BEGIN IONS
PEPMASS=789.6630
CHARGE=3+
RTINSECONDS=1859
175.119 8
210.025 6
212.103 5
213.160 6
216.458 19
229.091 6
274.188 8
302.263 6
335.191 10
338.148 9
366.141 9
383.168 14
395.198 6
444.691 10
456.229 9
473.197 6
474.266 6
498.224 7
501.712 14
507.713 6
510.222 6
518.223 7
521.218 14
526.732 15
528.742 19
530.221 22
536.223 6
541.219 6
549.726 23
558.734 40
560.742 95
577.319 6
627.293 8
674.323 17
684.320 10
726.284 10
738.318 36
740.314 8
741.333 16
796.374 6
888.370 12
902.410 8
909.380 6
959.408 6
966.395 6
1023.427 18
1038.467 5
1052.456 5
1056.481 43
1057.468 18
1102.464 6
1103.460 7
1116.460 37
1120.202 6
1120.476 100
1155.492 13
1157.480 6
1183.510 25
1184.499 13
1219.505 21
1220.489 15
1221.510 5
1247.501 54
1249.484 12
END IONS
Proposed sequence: RGGGQGGGGGM[Oxidation]GGGGMPGGGNPMDM[Oxidation]TK
Match confidence: high, 98%
Other possibilities: n/a
Modified residues: oxidation on M11 and oxidation on M25 | Chemical formula: C89H147N33O35S4 | Precursor error: +2.2 ppm | Explained intensity: 74% | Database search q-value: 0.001 | Protein: FtsH protease (FTSH, D8LBE1) | Position in protein: 224-250 | Observed mass: 2365.967 Da
Explained peaks: 1120.476 is y(11), 560.742 is y(11)²⁺, 1247.501 is b(16), 1056.481 is y(11)-CH4SO, 558.734 is b(15)²⁺, 1116.460 is b(15), 738.318 is y(6), 1183.510 is b(16)-CH4SO, 549.726 is b(15)-H2O²⁺, 530.221 is b(14)²⁺, 1219.505 is a(16), 528.742 is y(11)-CH4SO²⁺, 1023.427 is y(10), 674.323 is y(6)-CH4SO, 741.333 is b(10), 501.712 is b(13)²⁺, 383.168 is PGGGN internal, 521.218 is b(14)-H2O²⁺, 888.370 is b(11), 444.691 is b(11)²⁺, 684.320 is b(9), 456.229 is b(5), 740.314 is y(16)²⁺, 627.293 is b(8), 902.410 is y(9)-CH4SO, 1103.460 is y(11)-NH3, 395.198 is y(3), 909.380 is y(8), 510.222 is y(4), 229.091 is GGN internal, 966.395 is y(9), 473.197 is b(12)²⁺, 1102.464 is y(11)-H2O, 1052.456 is b(15)-CH4SO, 212.103 is NP internal

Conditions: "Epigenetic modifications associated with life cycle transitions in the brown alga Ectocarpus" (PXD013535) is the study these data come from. Taxonomy: Ectocarpus siliculosus. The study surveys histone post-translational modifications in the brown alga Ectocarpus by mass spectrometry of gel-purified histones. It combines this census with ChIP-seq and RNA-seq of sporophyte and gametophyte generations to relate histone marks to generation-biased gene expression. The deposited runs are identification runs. Sample conditions: strain: Ec32; material: histones from isolated nuclei; extract: acid-extracted histones, SDS-PAGE gel band, protease digest. Peptides were produced with trypsin as the protease. Precursors were fragmented using HCD; instrument: Q Exactive HF-X.